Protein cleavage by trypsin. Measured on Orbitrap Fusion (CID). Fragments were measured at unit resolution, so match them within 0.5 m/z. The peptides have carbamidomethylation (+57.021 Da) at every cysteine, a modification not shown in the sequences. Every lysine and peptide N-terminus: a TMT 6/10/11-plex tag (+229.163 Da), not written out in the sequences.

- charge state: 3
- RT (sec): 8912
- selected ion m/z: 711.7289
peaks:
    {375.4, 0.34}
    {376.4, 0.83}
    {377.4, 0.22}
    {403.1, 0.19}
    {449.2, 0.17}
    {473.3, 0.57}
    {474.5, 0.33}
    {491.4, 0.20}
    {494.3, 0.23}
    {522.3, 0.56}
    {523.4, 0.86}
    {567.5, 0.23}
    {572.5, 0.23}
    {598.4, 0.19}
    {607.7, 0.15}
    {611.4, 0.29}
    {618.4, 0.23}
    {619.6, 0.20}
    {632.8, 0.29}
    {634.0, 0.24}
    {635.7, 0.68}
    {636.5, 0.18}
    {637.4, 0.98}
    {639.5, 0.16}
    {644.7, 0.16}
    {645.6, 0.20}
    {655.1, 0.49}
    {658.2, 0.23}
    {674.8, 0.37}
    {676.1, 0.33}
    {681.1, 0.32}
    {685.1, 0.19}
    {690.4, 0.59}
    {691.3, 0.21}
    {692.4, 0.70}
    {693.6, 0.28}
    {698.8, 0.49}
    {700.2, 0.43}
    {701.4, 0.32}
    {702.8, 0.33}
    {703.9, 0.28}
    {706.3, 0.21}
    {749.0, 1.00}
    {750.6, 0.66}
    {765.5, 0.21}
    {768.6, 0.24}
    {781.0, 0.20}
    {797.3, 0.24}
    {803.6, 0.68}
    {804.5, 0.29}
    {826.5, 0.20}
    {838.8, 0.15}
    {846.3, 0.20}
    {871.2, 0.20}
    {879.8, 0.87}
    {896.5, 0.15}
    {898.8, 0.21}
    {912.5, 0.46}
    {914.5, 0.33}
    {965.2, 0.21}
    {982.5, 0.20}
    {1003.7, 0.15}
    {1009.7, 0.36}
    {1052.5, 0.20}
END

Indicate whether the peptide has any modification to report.
Affirmative: oxidation on M9.

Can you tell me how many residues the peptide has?
A total of 14 residues.

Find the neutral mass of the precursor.
The m/z less the proton mass (1.00728), all multiplied by 3, is 2132.165 Da.

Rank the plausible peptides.
SPPQEQINM[Oxidation]LLNFK
Match confidence: 99%

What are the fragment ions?
  749.0 b11²⁺
  637.4 y3
  879.8 b13²⁺
  523.4 y2
  376.4 y1
  692.4 b10²⁺
  635.7 b9²⁺
  750.6 y4
  1009.7 b7
  768.6 b5
  377.4 y1 M+1
  639.5 b4
  896.5 b6

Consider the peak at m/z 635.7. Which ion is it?
m/z 635.7 is assigned as b9²⁺, that is, the first 9 residues (SPPQEQINM), charge 2+.

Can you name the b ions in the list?
b4, b5, b6, b7, b9, b10, b11 and b13.

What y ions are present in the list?
y1, y2, y3 and y4.